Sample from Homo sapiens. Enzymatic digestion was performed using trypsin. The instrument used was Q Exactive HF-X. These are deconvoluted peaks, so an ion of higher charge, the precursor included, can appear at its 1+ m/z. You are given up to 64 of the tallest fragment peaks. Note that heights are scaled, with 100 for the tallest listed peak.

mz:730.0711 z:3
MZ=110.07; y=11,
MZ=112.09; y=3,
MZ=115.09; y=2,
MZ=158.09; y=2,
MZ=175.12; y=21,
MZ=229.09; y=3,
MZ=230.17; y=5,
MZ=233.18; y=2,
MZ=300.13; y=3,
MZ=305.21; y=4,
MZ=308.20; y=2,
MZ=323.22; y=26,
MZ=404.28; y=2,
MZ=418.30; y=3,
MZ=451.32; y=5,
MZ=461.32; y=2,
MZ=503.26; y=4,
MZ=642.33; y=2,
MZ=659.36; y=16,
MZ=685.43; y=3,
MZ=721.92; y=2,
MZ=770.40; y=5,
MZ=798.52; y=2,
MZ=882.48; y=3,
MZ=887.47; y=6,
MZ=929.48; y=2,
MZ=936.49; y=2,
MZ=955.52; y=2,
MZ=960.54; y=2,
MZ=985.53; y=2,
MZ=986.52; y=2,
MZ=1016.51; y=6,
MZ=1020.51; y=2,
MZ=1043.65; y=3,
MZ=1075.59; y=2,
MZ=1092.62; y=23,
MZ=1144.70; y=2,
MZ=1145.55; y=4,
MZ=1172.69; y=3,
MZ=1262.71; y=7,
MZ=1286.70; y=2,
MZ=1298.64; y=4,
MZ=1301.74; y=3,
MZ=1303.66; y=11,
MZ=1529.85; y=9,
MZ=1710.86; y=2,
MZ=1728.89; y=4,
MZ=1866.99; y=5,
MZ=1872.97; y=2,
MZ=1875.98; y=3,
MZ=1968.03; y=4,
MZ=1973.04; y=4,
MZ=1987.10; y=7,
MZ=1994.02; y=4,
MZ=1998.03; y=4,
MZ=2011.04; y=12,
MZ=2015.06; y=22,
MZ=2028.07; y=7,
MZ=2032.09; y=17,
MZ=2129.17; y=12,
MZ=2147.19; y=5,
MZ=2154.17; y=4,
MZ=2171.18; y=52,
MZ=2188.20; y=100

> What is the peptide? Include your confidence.
[TMTpro]-RIQLVEEELDRAQER
Conf.: very strong

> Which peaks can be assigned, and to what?
175.12 y1, 503.26 y4, 659.36 y5, 887.47 y7, 1016.51 y8, 1145.55 y9, 461.32 b1, 1043.65 b6, 1172.69 b7, 1301.74 b8, 1529.85 b10, 158.09 y1-NH3, 642.33 y5-NH3, 1710.86 y14-NH3, 685.43 b3-NH3, 798.52 b4-NH3, 1144.70 a7, 2188.20 precursor, 112.09 imm(R-NH3), 305.21 intact tag

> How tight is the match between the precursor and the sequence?
Taking 730.0717 as the calculated m/z, the error equals -0.8 ppm.

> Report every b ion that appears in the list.
b1, b6, b7, b8 and b10.

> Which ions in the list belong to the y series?
y1, y4, y5, y7, y8 and y9.